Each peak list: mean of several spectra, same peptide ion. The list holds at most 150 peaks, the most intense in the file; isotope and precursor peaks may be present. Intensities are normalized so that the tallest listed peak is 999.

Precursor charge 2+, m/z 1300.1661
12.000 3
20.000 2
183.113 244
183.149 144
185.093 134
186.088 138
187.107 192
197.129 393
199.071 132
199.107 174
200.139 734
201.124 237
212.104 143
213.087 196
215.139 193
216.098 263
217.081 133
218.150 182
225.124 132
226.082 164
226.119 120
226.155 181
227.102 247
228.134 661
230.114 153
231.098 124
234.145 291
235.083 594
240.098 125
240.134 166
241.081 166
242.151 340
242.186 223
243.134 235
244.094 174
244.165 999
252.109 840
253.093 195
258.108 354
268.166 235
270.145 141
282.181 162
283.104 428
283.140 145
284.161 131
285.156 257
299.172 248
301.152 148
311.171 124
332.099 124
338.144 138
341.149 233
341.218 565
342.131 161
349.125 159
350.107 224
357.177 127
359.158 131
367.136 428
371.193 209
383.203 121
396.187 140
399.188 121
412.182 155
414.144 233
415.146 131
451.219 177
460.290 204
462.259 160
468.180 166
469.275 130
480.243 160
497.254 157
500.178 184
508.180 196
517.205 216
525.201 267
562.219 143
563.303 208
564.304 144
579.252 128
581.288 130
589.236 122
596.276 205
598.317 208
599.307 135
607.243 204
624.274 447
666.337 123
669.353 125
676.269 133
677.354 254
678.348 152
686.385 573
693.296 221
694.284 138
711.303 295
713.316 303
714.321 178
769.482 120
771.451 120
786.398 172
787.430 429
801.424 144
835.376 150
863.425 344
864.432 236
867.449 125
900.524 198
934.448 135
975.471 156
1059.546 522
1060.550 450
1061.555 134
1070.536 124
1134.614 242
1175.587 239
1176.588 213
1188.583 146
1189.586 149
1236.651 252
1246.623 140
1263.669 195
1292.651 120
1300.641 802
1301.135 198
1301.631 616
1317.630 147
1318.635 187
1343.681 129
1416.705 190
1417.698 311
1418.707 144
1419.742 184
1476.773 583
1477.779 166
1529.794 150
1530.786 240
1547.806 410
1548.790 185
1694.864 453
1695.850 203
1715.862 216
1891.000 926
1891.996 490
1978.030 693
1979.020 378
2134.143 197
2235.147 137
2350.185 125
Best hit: NLLQETSVNAIVEEPVWNTDISK
How sure: 99%
Next best: n/a
PTMs: none | Formula: C114H183N29O40 | Theoretical neutral mass: 2598.3177 Da | Share of listed intensity explained: 19% | Bonds covered: 14 of 22 | Stretches of unproven order: N1-L2, T6-S7, V8-A10, P15-V16, W17-N18, D20-I21, S22-K23
Peak assignments: a(2) at 200.139 | b(2) at 228.134 | y(2) at 234.145 | b(3) at 341.218 | y(4) at 462.259 | b(4) at 469.275 | y(5) at 563.303 | y(5) M+1 at 564.304 | b(5)-NH3 at 581.288 | b(5) at 598.317 | b(7) at 786.398 | y(7) at 863.425 | y(7) M+1 at 864.432 | b(8)-H2O at 867.449 | y(9) at 1059.546 | y(9) M+1 at 1060.550 | y(9) M+2 at 1061.555 | y(10) at 1188.583 | y(10) M+1 at 1189.586 | y(11) at 1317.630 | y(11) M+1 at 1318.635 | y(12) at 1416.705 | y(12) M+1 at 1417.698 | y(12) M+2 at 1418.707 | y(13) at 1529.794 | y(13) M+1 at 1530.786

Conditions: The origin of the sample is Escherichia coli. Precursor fragmentation: HCD.